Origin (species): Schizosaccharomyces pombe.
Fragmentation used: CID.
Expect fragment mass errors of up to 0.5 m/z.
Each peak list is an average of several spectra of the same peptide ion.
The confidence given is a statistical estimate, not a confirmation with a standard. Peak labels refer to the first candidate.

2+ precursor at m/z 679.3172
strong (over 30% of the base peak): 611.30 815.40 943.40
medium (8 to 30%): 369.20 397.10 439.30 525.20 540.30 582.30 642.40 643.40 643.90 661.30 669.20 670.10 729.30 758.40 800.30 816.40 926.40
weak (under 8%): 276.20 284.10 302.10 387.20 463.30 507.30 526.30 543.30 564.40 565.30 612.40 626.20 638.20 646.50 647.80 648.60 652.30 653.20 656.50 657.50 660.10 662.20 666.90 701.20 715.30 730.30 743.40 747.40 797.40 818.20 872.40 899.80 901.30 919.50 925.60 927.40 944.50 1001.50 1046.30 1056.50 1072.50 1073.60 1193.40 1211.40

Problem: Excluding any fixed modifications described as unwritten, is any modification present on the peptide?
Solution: No reportable modification.

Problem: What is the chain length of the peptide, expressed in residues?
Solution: Residue count: 12.

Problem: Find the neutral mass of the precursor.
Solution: 1356.620 Da. Working: subtract the proton mass 1.00728 from the m/z, then multiply by 2.

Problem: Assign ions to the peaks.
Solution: 276.20 = y2 | 439.30 = y3 | 540.30 = y4 | 611.30 = y5 | 758.40 = y6 | 815.40 = y7 | 943.40 = y8 | 1056.50 = y9 | 302.10 = b3 | 543.30 = b5 | 747.40 = b7 | 919.50 = b9 | 797.40 = y7-H2O | 926.40 = y8-NH3 | 284.10 = b3-H2O | 397.10 = b4-H2O | 525.20 = b5-H2O | 582.30 = b6-H2O | 729.30 = b7-H2O | 800.30 = b8-H2O | 387.20 = a4 | 612.40 = y5 M+1 | 816.40 = y7 M+1 | 927.40 = y8-NH3 M+1 | 944.50 = y8 M+1

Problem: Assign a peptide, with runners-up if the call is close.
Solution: EGDIQGFATYEK - confident

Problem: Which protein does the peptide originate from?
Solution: Inosine-5'-monophosphate dehydrogenase (gua1, O14344), residues 510 to 521.

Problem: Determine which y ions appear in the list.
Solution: y2, y3, y4, y5, y6, y7, y8 and y9.

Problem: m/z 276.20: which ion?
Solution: The peak at m/z 276.20 is assigned to y2, which represents the last 2 residues (EK), charge 1+.

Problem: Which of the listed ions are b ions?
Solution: b3, b5, b7 and b9.